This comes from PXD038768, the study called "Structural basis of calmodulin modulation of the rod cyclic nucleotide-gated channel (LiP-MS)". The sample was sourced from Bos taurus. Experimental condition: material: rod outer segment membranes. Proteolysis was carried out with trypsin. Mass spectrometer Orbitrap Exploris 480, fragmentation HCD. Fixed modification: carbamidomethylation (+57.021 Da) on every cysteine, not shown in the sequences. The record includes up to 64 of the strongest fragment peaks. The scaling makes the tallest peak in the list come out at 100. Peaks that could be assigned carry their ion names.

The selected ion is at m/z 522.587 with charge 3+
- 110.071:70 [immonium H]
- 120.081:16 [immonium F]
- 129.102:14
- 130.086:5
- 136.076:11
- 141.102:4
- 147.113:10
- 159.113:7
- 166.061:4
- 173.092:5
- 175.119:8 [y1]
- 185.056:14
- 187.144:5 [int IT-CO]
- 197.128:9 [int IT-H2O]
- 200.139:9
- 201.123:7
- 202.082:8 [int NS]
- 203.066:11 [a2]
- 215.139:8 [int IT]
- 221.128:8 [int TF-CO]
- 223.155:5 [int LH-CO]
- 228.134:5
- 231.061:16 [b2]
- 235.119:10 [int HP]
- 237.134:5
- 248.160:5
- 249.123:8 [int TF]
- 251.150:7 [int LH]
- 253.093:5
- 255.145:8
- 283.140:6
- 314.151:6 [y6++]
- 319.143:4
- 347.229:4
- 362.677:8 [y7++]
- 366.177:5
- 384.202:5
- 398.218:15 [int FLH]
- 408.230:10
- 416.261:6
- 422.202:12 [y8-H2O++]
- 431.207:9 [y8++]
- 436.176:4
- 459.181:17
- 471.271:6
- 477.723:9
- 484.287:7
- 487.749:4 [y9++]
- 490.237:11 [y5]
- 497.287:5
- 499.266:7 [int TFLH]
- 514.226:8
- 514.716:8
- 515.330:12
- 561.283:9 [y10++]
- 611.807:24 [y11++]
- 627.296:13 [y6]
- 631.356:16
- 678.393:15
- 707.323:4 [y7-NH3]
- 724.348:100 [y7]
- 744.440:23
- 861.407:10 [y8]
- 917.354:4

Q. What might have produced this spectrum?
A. DDITFLHPHGGNSR
ID confidence: 99%
Other possibilities: none

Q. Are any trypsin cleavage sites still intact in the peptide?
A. Missed cleavages: none.

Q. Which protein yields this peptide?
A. Retinal guanylyl cyclase 1 (GUCY2D, P55203), residues 513 to 526.